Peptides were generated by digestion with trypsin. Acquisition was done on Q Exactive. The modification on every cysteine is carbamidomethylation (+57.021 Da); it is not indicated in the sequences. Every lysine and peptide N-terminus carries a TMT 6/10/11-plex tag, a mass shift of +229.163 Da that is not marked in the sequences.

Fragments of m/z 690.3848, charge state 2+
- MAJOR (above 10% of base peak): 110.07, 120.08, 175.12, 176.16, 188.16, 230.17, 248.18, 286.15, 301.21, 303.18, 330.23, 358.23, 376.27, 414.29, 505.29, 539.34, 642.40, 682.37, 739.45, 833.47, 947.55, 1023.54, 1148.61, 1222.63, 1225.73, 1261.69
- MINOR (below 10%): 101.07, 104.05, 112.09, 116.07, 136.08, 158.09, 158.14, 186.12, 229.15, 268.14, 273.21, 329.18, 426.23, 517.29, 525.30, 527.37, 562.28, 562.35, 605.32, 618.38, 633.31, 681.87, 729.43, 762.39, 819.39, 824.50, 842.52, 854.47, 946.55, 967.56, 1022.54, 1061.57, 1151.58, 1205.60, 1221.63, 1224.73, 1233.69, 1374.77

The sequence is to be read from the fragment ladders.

Precursor (2+) at m/z 690.3848: neutral mass 1378.755 Da.

From the C-terminus, the y series, with water plus one proton (19.018) as its origin:
y1 175.12: +156.10 = R
y2 303.18: +128.06 = Q
y? 762.39: +459.21 = a gap, not read here
y? 1022.54: +260.15 = perhaps F + L/I (order unknown)
Whole peptide (MH+) minus the last y ion: 357.22 = Q with the terminal +229.16

b series, N-terminal residue first, counted from a proton (1.007):
b1 358.23: +357.22 = Q with the terminal +229.16
b2 505.29: +147.06 = F
b3 618.38: +113.09 = L/I
b5 833.47: +215.09 = perhaps N + T, or Q + S (order unknown)
b6 946.55: +113.08 = L/I
Remaining mass between the last b ion and MH+ - H2O: 415.20 = a gap, not read here

The complement of y 303.18 lies 131.04 from b 946.55: M

So far the sequence reads QFL[215.09 Da]LMQR, with masses in place of the unread parts. Read L as L or I.

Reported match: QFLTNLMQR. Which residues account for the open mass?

The gap of 215.09 is TN, calculated 215.091.
Whole peptide: calculated 1378.759 Da, measured 1378.755.

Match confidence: 99%
Peaks accounted for: 101.07 -> Imm-Q, 104.05 -> Imm-M, 112.09 -> Imm-R-NH3, 120.08 -> Imm-F, 158.09 -> y1-NH3, 175.12 -> y1, 230.17 -> tag ion, 286.15 -> y2-NH3, 303.18 -> y2, 329.18 -> LTN internal, 330.23 -> a1, 358.23 -> b1, 505.29 -> b2, 618.38 -> b3, 681.87 -> precursor-NH3²⁺, 762.39 -> y6, 833.47 -> b5, 946.55 -> b6, 1022.54 -> y8